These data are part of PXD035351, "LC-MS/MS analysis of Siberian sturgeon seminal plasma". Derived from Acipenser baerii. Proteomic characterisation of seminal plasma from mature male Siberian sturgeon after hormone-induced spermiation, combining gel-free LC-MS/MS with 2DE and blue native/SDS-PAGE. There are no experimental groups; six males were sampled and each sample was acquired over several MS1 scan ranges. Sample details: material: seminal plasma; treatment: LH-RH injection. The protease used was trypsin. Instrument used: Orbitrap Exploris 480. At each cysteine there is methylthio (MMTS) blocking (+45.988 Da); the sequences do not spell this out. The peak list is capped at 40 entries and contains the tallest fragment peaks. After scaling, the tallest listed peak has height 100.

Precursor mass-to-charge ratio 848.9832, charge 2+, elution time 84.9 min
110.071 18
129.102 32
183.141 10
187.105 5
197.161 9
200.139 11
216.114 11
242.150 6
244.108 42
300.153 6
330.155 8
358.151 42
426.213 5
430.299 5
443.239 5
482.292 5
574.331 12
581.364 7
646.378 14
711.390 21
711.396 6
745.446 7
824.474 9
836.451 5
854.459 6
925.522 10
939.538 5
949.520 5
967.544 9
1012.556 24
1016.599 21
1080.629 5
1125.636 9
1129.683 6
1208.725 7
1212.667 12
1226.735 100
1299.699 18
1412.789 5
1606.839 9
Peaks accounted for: {"y4": 430.299, "y6 +SE": 646.378, "y7 +V": 745.446, "y10 +GTL": 1016.599, "y11 +I": 1129.683, "y12 +P": 1226.735, "b2 +GW": 244.108, "b3 +N": 358.151, "y1-H2O": 129.102, "y12-H2O": 1208.725, "a2": 216.114, "a3": 330.155, "internal EGI": 300.153, "internal PIGTLV": 581.364}
Leading candidate: GWNIPIGTLVSEGILK (prob. 0.99)
PTMs: none; Precursor error: -2.4 ppm; Share of listed intensity explained: 56%; Backbone bonds with an ion: 8 of 15; Observed mass: 1695.952 Da; Termini: one end was not made by the enzyme; Order not fixed by the main ion series: G1-W2, G7-L9, S11-E12, G13-K16